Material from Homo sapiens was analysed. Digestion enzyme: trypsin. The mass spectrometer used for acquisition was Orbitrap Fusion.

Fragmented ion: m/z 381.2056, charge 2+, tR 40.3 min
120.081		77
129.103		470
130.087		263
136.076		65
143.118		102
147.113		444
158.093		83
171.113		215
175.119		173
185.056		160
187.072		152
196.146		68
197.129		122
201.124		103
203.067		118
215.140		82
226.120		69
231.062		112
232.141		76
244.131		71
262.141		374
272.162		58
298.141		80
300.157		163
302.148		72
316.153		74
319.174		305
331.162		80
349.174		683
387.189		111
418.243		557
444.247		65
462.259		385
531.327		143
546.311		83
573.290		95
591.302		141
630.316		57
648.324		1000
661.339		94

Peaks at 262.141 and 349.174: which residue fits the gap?
Between the peaks lies a gap of 87.033, matching serine (S), for which the residue mass is 87.032.

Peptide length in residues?
Its length is 7 residues.

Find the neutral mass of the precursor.
Computed: 760.397 Da. Method: (m/z − 1.00728) × 2.

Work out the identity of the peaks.
147.113 is y1 +K, 262.141 is y2 +D, 349.174 is y3 +S, 462.259 is y4 +L, 591.302 is y5 +E, 648.324 is y6 +G, 171.113 is b2 +LG, 300.157 is b3 +E, 129.103 is y1-H2O, 130.087 is y1-NH3, 244.131 is y2-H2O, 331.162 is y3-H2O, 444.247 is y4-H2O, 573.290 is y5-H2O, 630.316 is y6-H2O, 316.153 is y6-NH3^2, 143.118 is a2, 272.162 is a3, 185.056 is int. SD-H2O, 187.072 is int. GE, 201.124 is int. LS, 203.067 is int. SD, 387.189 is int. GELS

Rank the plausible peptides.
  LGELSDK (99%)